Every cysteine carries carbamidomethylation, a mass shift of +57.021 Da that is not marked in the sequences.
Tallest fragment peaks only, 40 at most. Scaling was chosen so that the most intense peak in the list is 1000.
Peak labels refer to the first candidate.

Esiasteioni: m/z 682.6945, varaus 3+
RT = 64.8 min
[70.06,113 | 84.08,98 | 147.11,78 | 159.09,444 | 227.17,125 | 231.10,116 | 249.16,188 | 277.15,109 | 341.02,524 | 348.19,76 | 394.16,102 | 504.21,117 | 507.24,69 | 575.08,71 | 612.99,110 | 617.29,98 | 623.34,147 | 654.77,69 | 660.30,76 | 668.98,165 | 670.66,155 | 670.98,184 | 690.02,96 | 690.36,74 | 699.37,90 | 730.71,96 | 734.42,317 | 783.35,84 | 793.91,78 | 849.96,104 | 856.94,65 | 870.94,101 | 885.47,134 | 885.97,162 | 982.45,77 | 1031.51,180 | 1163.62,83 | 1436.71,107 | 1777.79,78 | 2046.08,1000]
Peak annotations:
  849.96 y14++
  885.47 y15++
  277.15 b2
  348.19 b3
  249.16 a2
  2046.08 precursor
  885.97 y15++ iso1
Interpretation: LYAIINQLYQHNLTADR, 60%

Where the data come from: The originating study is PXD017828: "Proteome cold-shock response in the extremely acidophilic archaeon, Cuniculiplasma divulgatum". organism=Cuniculiplasma divulgatum. Cells bead-beaten in ammonium bicarbonate with protease inhibitors; RapiGest denaturation, DTT/iodoacetamide, overnight trypsin digestion; glycophosphorylase B standard spiked; nanoACQUITY UPLC with SYNAPT G2-Si label-free quantification. Recorded for this sample: strain: S5 (JCM 30642T); material: cells; medium: modified DSMZ medium 88. Enzyme used for proteolysis: trypsin.